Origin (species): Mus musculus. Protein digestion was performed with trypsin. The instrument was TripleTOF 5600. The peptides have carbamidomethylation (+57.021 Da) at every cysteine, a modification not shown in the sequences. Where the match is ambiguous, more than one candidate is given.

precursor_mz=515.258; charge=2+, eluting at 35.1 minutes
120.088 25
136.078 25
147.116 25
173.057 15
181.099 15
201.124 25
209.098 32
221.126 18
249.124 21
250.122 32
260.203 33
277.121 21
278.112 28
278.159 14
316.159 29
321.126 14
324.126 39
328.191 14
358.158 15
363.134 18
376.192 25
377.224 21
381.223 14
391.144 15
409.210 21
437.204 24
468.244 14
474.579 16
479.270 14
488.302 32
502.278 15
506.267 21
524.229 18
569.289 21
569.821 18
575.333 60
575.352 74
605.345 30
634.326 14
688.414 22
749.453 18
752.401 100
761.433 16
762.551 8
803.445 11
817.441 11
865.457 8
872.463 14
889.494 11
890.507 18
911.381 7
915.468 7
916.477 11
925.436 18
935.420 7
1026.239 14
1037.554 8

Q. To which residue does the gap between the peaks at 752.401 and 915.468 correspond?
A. Here the gap is 163.067, a match for tyrosine (Y) with its residue mass of 163.063.

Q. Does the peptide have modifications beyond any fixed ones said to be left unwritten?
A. None.

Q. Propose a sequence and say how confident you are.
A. NYFEVVMK
Estimated probability: 0.90

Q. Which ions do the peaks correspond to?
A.
mz,ion
136.078,imm Y
147.116,y1
250.122,a2
278.112,b2
377.224,y3
752.401,y6
915.468,y7